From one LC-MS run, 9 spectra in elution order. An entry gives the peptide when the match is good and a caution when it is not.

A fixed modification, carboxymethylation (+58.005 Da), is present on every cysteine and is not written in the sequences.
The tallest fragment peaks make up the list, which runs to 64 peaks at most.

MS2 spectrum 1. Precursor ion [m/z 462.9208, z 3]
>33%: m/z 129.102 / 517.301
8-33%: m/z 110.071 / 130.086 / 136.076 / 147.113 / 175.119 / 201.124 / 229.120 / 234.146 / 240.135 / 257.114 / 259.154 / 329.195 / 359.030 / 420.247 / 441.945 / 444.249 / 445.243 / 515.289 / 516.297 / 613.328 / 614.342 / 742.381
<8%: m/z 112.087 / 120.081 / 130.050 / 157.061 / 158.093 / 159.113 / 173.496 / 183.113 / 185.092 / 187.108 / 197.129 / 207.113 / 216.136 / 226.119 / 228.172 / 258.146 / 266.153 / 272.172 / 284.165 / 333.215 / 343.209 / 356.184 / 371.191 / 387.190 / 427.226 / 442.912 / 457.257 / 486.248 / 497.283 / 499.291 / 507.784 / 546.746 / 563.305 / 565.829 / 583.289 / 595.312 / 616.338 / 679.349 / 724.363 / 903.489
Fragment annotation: 129.102: y1-18, 517.301: y5, 147.113: y1, 234.146: y2, 130.086: y1-17, 259.154: y5^2+, 257.114: b2, 516.297: y9^2+, 613.328: b5, 515.289: int. KEEK, 229.120: a2, 420.247: y4, 427.226: b7-17^2+, 565.829: y10^2+, 724.363: b6-18, 356.184: b3, 266.153: int. PSV-18, 507.784: y9-17^2+, 499.291: y5-18, 333.215: y3, 903.489: y8, 216.136: y2-18, 595.312: b5-18, 284.165: int. PSV, 387.190: int. KEE
Candidate: [+27.9949]-VEVKEEKPSVSK
Estimated confidence: fairly high
Precursor neutral mass: 1385.741 Da
Residues the ladder does not order: V1-E2, E6-K7

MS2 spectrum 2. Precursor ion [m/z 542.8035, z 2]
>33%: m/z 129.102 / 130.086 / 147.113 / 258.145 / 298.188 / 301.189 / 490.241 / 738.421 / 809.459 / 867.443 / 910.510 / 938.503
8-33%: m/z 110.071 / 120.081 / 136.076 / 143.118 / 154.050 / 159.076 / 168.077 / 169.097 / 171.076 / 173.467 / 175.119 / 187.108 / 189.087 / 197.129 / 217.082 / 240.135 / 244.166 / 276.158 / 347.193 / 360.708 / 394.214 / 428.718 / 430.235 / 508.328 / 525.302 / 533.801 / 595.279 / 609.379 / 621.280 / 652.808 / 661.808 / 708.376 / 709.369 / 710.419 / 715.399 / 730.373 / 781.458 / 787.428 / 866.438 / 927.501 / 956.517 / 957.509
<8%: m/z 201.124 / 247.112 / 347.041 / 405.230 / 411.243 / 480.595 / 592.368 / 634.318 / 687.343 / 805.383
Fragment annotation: 738.421: b6, 938.503: b8, 147.113: y1, 129.102: y1-18, 809.459: b7, 130.086: y1-17, 910.510: a8, 298.188: b2, 258.145: y2-18, 533.801: prec-18^2+, 787.428: y7, 276.158: y2, 347.193: y3, 781.458: a7, 609.379: b5, 360.708: b6-18^2+, 508.328: b4, 394.214: y7^2+, 405.230: b7^2+
Candidate: [+27.9949]-IRPLTEAEK
Estimated confidence: medium
Precursor neutral mass: 1083.592 Da

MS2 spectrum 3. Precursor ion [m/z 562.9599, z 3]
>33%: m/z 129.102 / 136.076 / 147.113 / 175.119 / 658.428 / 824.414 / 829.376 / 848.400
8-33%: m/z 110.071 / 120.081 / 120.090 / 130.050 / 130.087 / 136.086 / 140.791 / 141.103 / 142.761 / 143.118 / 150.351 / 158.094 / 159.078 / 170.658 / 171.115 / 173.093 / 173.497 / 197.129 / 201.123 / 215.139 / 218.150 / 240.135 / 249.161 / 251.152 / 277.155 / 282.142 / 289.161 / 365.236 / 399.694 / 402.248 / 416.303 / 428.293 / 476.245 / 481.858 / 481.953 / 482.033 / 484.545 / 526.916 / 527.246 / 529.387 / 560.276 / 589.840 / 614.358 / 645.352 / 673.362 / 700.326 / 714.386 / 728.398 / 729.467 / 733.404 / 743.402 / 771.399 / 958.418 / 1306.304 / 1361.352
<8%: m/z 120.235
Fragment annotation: 129.102: y1-18, 829.376: b7, 147.113: y1, 658.428: y5, 958.418: b8, 729.467: y6, 529.387: y4, 130.087: y1-17, 416.303: y3, 771.399: y13-18^2+, 700.326: b6, 365.236: y6^2+, 673.362: y11^2+
Candidate: [+27.9949]-VVDRDSEEAEIIRK
Estimated confidence: fairly high
Precursor neutral mass: 1685.858 Da
Residues the ladder does not order: V1-D3, R4-S6, I12-R13

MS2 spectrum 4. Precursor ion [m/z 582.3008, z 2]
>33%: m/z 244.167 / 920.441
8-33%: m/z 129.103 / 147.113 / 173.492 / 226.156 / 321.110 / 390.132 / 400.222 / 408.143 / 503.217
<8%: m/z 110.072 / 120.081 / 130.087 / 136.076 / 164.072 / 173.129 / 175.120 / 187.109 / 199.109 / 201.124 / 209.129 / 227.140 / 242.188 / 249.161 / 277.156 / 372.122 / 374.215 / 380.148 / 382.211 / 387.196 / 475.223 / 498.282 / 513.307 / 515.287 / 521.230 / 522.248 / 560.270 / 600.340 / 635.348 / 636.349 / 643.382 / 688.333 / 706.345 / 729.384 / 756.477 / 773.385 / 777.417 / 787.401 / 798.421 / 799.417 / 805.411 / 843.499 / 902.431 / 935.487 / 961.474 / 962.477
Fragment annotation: 244.167: y2, 920.441: b8, 390.132: b3-18, 129.103: y1-18, 400.222: int. KGVD, 226.156: y2-18, 147.113: y1, 408.143: b3, 503.217: b4-18, 321.110: b2, 173.129: int. SL-28, 136.076: Y immonium, 706.345: b6, 643.382: y6, 130.087: y1-17, 805.411: b7, 902.431: b8-18, 515.287: y5, 521.230: b4, 242.188: int. LK, 843.499: y8, 688.333: b6-18, 380.148: a3, 777.417: a7, 227.140: y2-17, 201.124: int. SL, 164.072: a1, 787.401: b7-18
Candidate: [+27.9949]-YESLKGVDPK
Estimated confidence: fairly high
Precursor neutral mass: 1162.587 Da
Residues the ladder does not order: Y1-E2

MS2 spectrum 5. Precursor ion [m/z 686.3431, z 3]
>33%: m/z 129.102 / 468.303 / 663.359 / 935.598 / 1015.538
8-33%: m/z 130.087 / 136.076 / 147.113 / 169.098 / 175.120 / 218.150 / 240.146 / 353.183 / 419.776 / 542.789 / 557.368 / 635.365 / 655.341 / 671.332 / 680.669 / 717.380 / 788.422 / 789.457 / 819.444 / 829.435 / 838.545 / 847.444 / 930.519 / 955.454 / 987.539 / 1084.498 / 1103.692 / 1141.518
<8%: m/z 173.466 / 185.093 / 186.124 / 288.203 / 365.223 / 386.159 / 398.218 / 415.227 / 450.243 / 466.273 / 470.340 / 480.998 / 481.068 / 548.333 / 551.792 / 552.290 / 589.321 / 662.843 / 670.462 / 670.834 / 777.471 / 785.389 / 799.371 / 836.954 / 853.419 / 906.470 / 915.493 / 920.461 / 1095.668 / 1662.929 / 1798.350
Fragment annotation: 129.102: y1-18, 955.454: b8, 788.422: y7, 147.113: y1, 218.150: y2, 1141.518: b10, 1084.498: b9, 542.789: y10-18^2+, 130.087: y1-17, 717.380: y6, 680.669: prec-17^3+, 671.332: b12^2+ iso1, 655.341: b5, 552.290: y10^2+ iso1, 386.159: b3, 799.371: b14^2+, 670.834: b12^2+, 450.243: y8-17^2+, 551.792: y10^2+, 589.321: y5
Candidate: [+27.9949]-LDELRGQDEGKAQELEAK
Estimated confidence: fairly high
Precursor neutral mass: 2056.007 Da
Residues the ladder does not order: L1-E3, L4-R5, G6-D8, L15-E16

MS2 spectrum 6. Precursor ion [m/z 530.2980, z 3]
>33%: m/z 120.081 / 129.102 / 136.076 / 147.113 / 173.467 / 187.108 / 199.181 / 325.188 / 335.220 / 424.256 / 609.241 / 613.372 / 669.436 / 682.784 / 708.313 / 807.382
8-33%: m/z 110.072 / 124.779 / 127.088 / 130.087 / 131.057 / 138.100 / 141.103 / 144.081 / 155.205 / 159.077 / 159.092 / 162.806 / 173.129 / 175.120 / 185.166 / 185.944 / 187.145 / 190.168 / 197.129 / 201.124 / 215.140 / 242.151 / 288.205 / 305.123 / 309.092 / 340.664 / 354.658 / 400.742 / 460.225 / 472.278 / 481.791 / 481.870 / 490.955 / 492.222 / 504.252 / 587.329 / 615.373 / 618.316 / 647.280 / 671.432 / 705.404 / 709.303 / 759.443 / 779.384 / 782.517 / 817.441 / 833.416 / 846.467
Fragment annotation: 807.382: b7, 129.102: y1-18, 669.436: y7, 708.313: b6, 609.241: b5, 147.113: y1, 335.220: y7^2+, 325.188: int. PAGV, 424.256: int. PAGVV, 354.658: b6^2+, 782.517: y8, 173.129: y3^2+, 779.384: a7, 110.072: H immonium, 305.123: b5^2+, 130.087: y1-17
Candidate: [+27.9949]-HRDGDVVLPAGVVVK
Estimated confidence: very low
Precursor neutral mass: 1587.872 Da

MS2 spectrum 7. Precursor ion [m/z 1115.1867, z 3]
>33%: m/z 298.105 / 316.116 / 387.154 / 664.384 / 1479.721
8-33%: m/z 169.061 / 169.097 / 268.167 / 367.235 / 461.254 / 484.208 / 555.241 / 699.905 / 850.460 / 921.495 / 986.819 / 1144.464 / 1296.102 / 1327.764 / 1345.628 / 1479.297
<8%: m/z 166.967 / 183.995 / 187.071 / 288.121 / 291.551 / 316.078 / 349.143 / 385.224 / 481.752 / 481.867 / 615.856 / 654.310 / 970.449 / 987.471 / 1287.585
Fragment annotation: 316.116: b3, 298.105: b3-18, 387.154: b4, 664.384: y12^2+, 268.167: int. PAV, 1296.102: y23^2+, 1345.628: y24^2+, 461.254: y8^2+, 555.241: b6, 1327.764: y12, 169.097: int. AP, 367.235: int. PAVV, 169.061: b2-18, 921.495: y8, 699.905: y13^2+, 850.460: y7, 484.208: b5, 615.856: y11^2+, 1287.585: y23-17^2+, 288.121: a3, 187.071: b2, 385.224: y3, 654.310: b7
Candidate: [+27.9949]-GTEAPAVVTEEEDDDEETAPPVIAPRPDHTK
Estimated confidence: low
Precursor neutral mass: 3342.538 Da

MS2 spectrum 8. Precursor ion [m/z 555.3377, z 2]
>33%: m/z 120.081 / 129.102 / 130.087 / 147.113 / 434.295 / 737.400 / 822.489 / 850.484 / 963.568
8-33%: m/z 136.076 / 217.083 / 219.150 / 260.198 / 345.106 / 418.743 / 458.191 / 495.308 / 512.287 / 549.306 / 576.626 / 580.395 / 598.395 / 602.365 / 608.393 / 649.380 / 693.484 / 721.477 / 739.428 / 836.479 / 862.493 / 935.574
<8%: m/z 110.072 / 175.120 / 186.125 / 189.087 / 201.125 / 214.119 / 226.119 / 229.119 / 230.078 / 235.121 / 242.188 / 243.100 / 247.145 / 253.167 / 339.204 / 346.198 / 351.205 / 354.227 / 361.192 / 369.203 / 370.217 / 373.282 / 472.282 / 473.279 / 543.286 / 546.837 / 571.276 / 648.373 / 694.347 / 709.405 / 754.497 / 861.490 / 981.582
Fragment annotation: 434.295: y7^2+, 850.484: b7, 737.400: b6, 147.113: y1, 129.102: y1-18, 963.568: b8, 822.489: a7, 130.087: y1-17, 935.574: a8, 260.198: y2, 512.287: b4, 598.395: y5, 495.308: int. IRPQ, 226.119: int. PQ, 754.497: y6, 339.204: int. PQL, 243.100: b2, 242.188: y2-18, 369.203: b6^2+, 229.119: int. DI, 709.405: a6, 201.125: int. DI-28, 373.282: y3, 473.279: b8-18^2+
Candidate: [+27.9949]-VDIRPQLLK
Estimated confidence: fairly high
Precursor neutral mass: 1108.661 Da
Residues the ladder does not order: V1-D2, P5-Q6

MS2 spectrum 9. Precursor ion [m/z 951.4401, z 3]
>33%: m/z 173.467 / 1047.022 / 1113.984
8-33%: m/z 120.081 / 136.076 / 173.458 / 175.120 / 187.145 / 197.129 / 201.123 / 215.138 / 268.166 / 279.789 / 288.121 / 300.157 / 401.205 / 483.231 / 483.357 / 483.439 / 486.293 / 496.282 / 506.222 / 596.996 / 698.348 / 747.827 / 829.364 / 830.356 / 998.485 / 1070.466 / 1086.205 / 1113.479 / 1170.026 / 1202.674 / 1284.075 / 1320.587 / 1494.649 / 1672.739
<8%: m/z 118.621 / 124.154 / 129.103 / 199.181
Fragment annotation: 1113.984: y19^2+ iso1, 747.827: y12^2+, 1113.479: y19^2+, 401.205: b4, 1170.026: y20^2+, 1494.649: y12, 187.145: a2, 215.138: b2, 1284.075: y22^2+, 288.121: int. TAD, 197.129: b2-18, 506.222: y4, 300.157: int. ADL, 175.120: y1, 829.364: y13^2+, 496.282: b5-18, 120.081: F immonium, 136.076: Y immonium, 268.166: b3-18
Candidate: ITADLLSN[-17.0265]GIDVYPQKEFDEDSEDR
Estimated confidence: very low
Precursor neutral mass: 2851.298 Da

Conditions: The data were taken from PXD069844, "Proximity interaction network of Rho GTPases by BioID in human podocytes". Derived from Homo sapiens. The sample: material: immortalized podocytes, streptavidin pulldown; treatment: BioID bait Cdc42; genotype: wild type. The proteins were cleaved with trypsin. Instrument of acquisition: Orbitrap Fusion.